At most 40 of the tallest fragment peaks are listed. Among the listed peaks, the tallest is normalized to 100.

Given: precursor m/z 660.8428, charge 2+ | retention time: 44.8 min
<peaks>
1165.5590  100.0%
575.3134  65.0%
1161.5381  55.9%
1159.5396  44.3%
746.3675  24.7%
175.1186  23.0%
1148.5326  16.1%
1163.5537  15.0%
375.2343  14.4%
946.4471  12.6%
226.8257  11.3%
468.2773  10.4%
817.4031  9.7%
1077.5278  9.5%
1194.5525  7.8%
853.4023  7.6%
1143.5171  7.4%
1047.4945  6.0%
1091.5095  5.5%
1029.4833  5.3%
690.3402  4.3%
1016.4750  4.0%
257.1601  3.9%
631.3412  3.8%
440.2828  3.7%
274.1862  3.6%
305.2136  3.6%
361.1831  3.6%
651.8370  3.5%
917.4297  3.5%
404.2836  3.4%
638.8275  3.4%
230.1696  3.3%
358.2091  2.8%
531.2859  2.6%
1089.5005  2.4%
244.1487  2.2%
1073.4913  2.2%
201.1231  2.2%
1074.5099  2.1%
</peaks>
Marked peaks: 175.1186 [y1], 274.1862 [y2], 375.2343 [y3], 575.3134 [y5], 690.3402 [y6], 853.4023 [y7], 468.2773 [b1], 631.3412 [b2], 746.3675 [b3], 817.4031 [b4], 946.4471 [b5], 1047.4945 [b6], 257.1601 [y2-NH3], 358.2091 [y3-NH3], 1029.4833 [b6-H2O], 440.2828 [a1], 651.8370 [p-H2O^2], 305.2136 [tag ion]
Ranked matches:
1. (tmtpro)-YYDAETVR (very strong)
Modified residues: a TMTpro tag on the N-terminus | Molecular formula: C53[13C]7H90N12[15N]2O19 | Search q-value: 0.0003 | Measured neutral mass: 1319.671 Da

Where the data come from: The digest was prepared with trypsin. Source instrument: Orbitrap Fusion Lumos.